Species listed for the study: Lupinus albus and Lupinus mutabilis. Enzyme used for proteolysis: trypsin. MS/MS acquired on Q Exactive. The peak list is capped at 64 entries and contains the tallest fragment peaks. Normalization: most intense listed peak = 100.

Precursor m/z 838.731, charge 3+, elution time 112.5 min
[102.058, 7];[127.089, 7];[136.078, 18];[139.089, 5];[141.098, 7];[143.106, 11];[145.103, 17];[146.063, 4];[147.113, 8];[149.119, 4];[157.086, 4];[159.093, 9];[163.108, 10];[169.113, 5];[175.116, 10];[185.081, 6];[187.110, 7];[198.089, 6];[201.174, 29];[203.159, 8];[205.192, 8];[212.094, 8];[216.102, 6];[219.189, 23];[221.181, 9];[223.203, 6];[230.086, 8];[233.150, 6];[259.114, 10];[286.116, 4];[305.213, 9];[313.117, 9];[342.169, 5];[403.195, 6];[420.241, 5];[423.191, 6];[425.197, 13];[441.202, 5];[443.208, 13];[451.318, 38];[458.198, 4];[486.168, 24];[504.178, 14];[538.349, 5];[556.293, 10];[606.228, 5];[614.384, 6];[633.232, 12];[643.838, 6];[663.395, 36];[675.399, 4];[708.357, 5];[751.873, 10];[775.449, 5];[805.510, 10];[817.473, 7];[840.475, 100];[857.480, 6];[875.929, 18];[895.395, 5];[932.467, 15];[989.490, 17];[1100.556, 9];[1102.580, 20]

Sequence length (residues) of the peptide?
It has 19 residues.

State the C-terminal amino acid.
Lysine [K].

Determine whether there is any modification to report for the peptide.
Yes. Modification list: acetylation on the N-terminus and an iTRAQ 8-plex tag on K19.

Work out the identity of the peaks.
451.318 = y1, 663.395 = y3, 486.168 = b4-H2O, 875.929 = y13^2, 932.467 = y14^2, 504.178 = b4, 633.232 = b5-H2O, 751.873 = y11^2, 1100.556 = y7, 305.213 = whole tag, 643.838 = y9^2, 857.480 = y5, 420.241 = y5-H2O^2, 708.357 = y10^2, 146.063 = a1

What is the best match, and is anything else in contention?
#1 [Acetyl]-MDNTFLFTSESVNEGHPDK[iTRAQ8plex]: 99%